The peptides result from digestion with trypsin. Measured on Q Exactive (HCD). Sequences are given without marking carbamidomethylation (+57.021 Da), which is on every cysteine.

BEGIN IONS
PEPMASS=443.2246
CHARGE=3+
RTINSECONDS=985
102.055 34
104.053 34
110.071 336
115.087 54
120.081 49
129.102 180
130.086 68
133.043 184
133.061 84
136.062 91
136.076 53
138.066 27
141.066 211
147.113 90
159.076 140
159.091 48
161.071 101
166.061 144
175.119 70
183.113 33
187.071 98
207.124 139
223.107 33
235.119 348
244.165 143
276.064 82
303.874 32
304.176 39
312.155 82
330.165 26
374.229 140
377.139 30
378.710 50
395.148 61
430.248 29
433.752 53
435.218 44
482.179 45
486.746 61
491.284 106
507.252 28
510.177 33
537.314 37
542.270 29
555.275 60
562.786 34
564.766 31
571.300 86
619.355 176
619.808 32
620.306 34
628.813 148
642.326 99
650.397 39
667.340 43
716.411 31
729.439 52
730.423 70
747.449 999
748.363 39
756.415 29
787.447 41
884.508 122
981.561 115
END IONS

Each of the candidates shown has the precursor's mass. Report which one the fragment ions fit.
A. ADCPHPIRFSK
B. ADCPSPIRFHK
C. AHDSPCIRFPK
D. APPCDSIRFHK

ADCPHPIRFSK, labeled A. Matched b and y fragment ions: 11 for A, 7 for B, 3 for C and 3 for D.

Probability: 99%
Labelled peaks:
147.113,y1
537.314,y4
650.397,y5
747.449,y6
374.229,y6 2+
884.508,y7
981.561,y8
491.284,y8 2+
571.300,y9 2+
628.813,y10 2+
187.071,b2
129.102,y1-H2O
130.086,y1-NH3
729.439,y6-H2O
730.423,y6-NH3
433.752,y7-H2O 2+
562.786,y9-NH3 2+
619.808,y10-H2O 2+
620.306,y10-NH3 2+
159.076,a2
207.124,int. PH-CO
235.119,int. PH
276.064,int. DC
304.176,int. RF
395.148,int. CPH
510.177,int. DCPH
110.071,immonium H
120.081,immonium F
133.043,immonium C(cam)